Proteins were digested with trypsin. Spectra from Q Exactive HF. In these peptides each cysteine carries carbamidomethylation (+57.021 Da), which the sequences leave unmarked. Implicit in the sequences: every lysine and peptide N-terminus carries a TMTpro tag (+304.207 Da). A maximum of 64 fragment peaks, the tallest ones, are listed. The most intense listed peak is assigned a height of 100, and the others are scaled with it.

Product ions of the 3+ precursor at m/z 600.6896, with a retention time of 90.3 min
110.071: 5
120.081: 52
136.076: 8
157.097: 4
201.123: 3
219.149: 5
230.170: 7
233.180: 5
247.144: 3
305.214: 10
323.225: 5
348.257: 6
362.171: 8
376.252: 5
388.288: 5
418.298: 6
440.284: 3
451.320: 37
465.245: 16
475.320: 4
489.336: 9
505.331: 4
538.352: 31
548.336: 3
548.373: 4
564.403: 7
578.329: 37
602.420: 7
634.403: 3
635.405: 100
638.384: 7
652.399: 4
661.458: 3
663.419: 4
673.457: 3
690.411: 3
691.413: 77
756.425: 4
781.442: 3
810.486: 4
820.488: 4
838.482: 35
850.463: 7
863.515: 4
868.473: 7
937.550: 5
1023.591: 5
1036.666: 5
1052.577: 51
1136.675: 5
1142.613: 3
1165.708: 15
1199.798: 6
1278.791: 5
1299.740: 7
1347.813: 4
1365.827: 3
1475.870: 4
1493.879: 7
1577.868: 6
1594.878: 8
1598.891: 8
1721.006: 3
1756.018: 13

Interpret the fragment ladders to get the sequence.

In neutral form, the 3+ precursor at m/z 600.6896 has a mass of 1799.047 Da.

From a start of water plus a proton (19.018), the y ions read from the C-terminal end:
y1 451.320: +432.302 = K(+304.21)
y2 538.352: +87.032 = S
y3 635.405: +97.053 = P
y5 863.515: +228.110 = possibly D + L/I, or E + V, or M + P (order not shown)
Subtracting the last y ion from MH+: 936.54 = a gap of unknown composition

b ladder from the N-terminus, baseline proton = 1.007:
b1 465.245: +464.238 = C(+57.02) with the terminal +304.21
b2 578.329: +113.084 = L/I
b3 691.413: +113.084 = L/I
b4 838.482: +147.069 = F
b5 937.550: +99.068 = V
b6 1052.577: +115.027 = D

Joining the ladders at b 1052.577 and y 635.405: 113.08 = L/I

Matched to CLLFVDIPSK, 1799.051 Da calc. The ladders do not distinguish L from I.

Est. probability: 99%
Assignments:
| m/z | ion |
|---|---|
| 120.081 | imm(F) |
| 219.149 | int(FV-CO) |
| 247.144 | int(FV) |
| 305.214 | whole tag |
| 362.171 | int(FVD) |
| 451.320 | y1 |
| 465.245 | b1 |
| 538.352 | y2 |
| 578.329 | b2 |
| 635.405 | y3 |
| 663.419 | a3 |
| 691.413 | b3 |
| 810.486 | a4 |
| 838.482 | b4 |
| 863.515 | y5 |
| 937.550 | b5 |
| 1052.577 | b6 |